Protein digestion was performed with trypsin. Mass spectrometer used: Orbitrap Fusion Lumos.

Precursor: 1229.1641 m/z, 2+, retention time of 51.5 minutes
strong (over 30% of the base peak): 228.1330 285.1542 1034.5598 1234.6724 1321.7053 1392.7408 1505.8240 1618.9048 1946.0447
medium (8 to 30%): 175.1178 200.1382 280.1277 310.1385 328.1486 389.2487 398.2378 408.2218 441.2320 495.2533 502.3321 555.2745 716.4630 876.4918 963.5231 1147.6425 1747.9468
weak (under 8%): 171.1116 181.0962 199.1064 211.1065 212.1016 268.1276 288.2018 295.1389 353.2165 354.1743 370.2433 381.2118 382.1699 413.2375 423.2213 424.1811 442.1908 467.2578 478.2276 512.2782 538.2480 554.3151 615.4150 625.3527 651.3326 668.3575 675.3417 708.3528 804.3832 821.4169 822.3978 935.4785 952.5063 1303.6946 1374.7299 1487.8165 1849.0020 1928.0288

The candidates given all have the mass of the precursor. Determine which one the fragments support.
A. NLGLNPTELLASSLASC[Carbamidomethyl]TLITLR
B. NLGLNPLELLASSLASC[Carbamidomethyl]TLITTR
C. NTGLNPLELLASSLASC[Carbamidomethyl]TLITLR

A

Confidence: 0.99
Matched peaks: {"int LG": 171.1116, "y1": 175.1178, "int PT-H2O": 181.0962, "int PT": 199.1064, "a2": 200.1382, "b2-NH3": 211.1065, "int NP": 212.1016, "b2": 228.1330, "b3-NH3": 268.1276, "b3": 285.1542, "y2": 288.2018, "int PTE-H2O": 310.1385, "int PTE": 328.1486, "a4": 370.2433, "b4-NH3": 381.2118, "y3": 389.2487, "b4": 398.2378, "int PTEL": 441.2320, "int NPTE": 442.1908, "b5-NH3": 495.2533, "y4": 502.3321, "b5": 512.2782, "int PTELL": 554.3151, "y5": 615.4150, "int PTELLA": 625.3527, "y6": 716.4630, "b8-H2O": 821.4169, "b8-NH3": 822.3978, "y7": 876.4918, "b9-NH3": 935.4785, "b9": 952.5063, "y8": 963.5231, "y9": 1034.5598, "y10": 1147.6425, "y11": 1234.6724, "y12-H2O": 1303.6946, "y12": 1321.7053, "y13-H2O": 1374.7299, "y13": 1392.7408, "y14-H2O": 1487.8165, "y14": 1505.8240, "y15": 1618.9048, "y16": 1747.9468, "y17": 1849.0020, "y18-H2O": 1928.0288, "y18": 1946.0447}